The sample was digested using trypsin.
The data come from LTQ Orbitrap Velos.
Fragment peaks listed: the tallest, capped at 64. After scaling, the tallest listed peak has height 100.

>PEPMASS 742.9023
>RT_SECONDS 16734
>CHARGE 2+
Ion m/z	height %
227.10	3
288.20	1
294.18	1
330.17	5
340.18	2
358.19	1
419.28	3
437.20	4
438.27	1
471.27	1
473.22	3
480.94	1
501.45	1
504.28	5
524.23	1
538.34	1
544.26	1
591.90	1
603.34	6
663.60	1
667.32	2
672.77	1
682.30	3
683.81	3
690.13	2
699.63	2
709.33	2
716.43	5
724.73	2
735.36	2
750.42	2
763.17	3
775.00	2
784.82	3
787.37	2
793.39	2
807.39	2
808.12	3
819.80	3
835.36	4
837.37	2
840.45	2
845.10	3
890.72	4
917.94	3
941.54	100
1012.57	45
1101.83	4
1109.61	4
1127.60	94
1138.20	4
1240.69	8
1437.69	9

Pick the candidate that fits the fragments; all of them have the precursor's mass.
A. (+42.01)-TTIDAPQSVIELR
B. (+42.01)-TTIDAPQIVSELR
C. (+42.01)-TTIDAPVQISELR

B, i.e. (+42.01)-TTIDAPQIVSELR. The matched b and y ions number 10 for A, 12 for B and 10 for C.

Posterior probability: 0.99
What each peak is:
mz,ion
227.10,b2-H2O
288.20,y2
330.17,internal-TID
340.18,b3-H2O
358.19,b3
438.27,internal-PQIV
471.27,y8 2+
473.22,b4
504.28,y4
544.26,b5
603.34,y5
716.43,y6
941.54,y8
1012.57,y9
1127.60,y10
1240.69,y11